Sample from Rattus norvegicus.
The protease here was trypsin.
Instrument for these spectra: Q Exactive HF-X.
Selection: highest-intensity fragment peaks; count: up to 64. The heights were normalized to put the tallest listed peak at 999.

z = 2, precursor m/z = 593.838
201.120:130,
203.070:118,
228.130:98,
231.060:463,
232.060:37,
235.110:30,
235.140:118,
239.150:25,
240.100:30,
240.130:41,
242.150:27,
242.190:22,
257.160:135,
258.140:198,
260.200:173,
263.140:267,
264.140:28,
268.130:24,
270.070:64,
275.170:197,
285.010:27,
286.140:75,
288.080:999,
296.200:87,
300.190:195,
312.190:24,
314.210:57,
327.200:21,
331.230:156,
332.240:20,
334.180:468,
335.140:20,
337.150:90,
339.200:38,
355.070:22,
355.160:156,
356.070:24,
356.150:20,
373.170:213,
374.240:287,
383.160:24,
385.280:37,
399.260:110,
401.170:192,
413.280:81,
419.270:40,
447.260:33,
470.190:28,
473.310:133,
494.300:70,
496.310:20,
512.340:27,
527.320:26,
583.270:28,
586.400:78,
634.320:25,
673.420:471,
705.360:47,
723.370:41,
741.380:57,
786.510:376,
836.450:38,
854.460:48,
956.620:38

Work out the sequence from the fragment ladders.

The precursor appears at m/z 593.838 with charge 2+; its neutral mass is 1185.661 Da.

y ions: C-terminus first, starting mass water plus a proton (19.018):
y2 275.170: +256.152 = possibly K + Q (order not shown)
y3 374.240: +99.070 = V
y4 473.310: +99.070 = V
y5 586.400: +113.090 = L/I
y6 673.420: +87.020 = S
y7 786.510: +113.090 = L/I
y9 956.620: +170.110 = possibly A + V, or G + L/I (order not shown)
End of the y ladder to MH+: 230.05 = maybe D + D

b series (read from the N-terminus; start 1.007, a proton):
b2 231.060: +230.053 = maybe D + D
b3 288.080: +57.020 = G
b4 401.170: +113.090 = L/I

The steps fix (230.053 Da)GLLSLVV(256.152 Da), where a mass stands for residues that they leave open. L = Leu or Ile.

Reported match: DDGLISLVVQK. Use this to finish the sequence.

230.053: DD, 230.054 by calculation
256.152: QK, 256.154 by calculation
Calculated mass 1185.661 Da; observed 1185.661 Da.

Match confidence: 99%
Fragment ions: a2+ 203.070; b2+ 231.060; y2-H2O+ 257.160; y2-NH3+ 258.140; b3-H2O+ 270.070; y2+ 275.170; internal DGL 286.140; b3+ 288.080; internal LIS-H2O 296.200; internal SLV 300.190; internal LIS 314.210; a4+ 373.170; y3+ 374.240; b4-H2O+ 383.160; internal SLVV 399.260; b4+ 401.170; y4+ 473.310; y10-H2O++ 527.320; b6-H2O+ 583.270; y5+ 586.400; y6+ 673.420; y7+ 786.510; y9+ 956.620